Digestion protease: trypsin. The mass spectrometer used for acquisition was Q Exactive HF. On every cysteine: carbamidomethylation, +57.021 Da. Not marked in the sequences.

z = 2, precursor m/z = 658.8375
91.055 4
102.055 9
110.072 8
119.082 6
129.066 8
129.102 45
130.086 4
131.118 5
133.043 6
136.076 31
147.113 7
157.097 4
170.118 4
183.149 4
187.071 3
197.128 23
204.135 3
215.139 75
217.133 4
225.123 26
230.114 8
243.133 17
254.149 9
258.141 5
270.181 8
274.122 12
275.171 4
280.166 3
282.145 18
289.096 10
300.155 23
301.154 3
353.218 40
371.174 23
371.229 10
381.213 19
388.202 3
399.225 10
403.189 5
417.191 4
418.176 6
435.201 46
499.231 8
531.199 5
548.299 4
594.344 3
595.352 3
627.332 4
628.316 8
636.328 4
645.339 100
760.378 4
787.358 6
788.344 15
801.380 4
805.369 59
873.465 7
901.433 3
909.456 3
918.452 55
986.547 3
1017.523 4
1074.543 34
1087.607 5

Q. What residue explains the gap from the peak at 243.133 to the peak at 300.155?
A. With a residue mass of 57.021, glycine (G) matches the gap of 57.022.

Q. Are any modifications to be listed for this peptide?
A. The answer is no.

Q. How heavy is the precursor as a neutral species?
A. That works out to 1315.660 Da: (m/z − 1.00728) × 2.

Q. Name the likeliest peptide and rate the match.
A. EIGVICPICQK, probability 99%

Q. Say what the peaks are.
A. 147.113 (y1), 275.171 (y2), 435.201 (y3), 645.339 (y5), 805.369 (y6), 403.189 (y6^2), 918.452 (y7), 1017.523 (y8), 1074.543 (y9), 243.133 (b2), 300.155 (b3), 399.225 (b4), 129.102 (y1-18), 130.086 (y1-17), 258.141 (y2-17), 417.191 (y3-18), 418.176 (y3-17), 628.316 (y5-17), 788.344 (y6-17), 901.433 (y7-17), 225.123 (b2-18), 282.145 (b3-18), 381.213 (b4-18), 102.055 (a1), 215.139 (a2), 371.229 (a4), 157.097 (int(GV)), 270.181 (int(IGV)), 274.122 (int(IC)), 289.096 (int(CQ)), 371.174 (int(ICP)), 499.231 (int(PICQ)), 133.043 (C(cam) immonium)

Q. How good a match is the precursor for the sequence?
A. Calculation gives m/z 658.8387, hence an error of -1.8 ppm.

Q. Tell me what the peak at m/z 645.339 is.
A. m/z 645.339 is y5: the last 5 residues (PICQK), charge 1+.

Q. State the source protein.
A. DNA topoisomerase 1 (topA, A0AAX1K4Q7), residues 625 to 635.